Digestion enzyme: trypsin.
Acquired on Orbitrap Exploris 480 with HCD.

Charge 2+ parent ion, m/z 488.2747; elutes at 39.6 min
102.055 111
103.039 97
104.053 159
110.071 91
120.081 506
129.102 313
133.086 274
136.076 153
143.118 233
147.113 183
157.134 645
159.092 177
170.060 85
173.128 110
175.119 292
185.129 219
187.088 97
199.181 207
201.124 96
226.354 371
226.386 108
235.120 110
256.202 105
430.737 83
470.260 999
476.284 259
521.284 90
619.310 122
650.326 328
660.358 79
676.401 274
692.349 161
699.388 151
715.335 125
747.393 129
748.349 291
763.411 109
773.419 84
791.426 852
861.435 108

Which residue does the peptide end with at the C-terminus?
R (arginine).

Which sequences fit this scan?
ALDSITSIR (confidence 0.90)

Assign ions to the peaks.
791.43 (y7), 157.13 (a2), 175.12 (y1), 676.40 (y6), 476.28 (y4), 185.13 (b2), 773.42 (y7-H2O)

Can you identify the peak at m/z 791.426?
That's y7 at m/z 791.426, in other words the last 7 residues (DSITSIR), charge 1+.

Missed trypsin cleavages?
No, none.